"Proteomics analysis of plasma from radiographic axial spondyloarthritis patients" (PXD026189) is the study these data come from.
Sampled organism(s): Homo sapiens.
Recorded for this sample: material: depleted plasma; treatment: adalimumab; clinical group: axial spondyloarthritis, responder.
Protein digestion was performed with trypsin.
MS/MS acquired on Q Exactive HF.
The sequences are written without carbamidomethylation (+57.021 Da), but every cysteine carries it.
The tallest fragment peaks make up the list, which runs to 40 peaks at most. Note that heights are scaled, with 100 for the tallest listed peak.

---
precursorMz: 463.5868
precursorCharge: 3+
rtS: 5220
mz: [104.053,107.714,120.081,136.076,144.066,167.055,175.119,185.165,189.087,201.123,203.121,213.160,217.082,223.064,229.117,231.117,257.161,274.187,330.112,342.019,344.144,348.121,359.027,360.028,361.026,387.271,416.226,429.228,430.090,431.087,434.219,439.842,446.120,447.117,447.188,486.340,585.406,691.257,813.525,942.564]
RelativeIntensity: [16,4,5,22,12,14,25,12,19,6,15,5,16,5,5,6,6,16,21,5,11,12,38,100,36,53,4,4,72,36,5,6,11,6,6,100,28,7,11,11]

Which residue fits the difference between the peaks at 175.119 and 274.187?
Observed 99.068, residue mass 99.068, matched to valine (V).

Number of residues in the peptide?
Length: 12 residues.

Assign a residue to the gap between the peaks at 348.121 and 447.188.
The two peaks differ by 99.067; this matches valine (V), residue mass 99.068.

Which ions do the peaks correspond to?
y_1 +R 175.119, y_2 +V 274.187, y_3 +L 387.271, y_4 +V 486.340, y_5 +V 585.406, y_7 +DL 813.525, y_8 +E 942.564, b_2 +DT 217.082, b_3 +M 348.121, b_4 +V 447.188, b_6 +ED 691.257, y_2-NH3 257.161, b_3-H2O 330.112, a_2 189.087, int. LV-CO 185.165, int. VE-CO 201.123, int. MV-CO 203.121, int. LV 213.160, int. VE 229.117, int. MV 231.117, int. VED 344.144, imm. M 104.053

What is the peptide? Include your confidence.
DTMVEDLVVLVR 0.99

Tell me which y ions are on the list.
y1, y2, y3, y4, y5, y7 and y8.

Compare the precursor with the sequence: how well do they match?
We calculate m/z 463.5866, so the error is +0.3 ppm.

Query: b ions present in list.
b2, b3, b4 and b6.

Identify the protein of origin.
Complement component C8 beta chain (C8B, P07358), residues 417 to 428.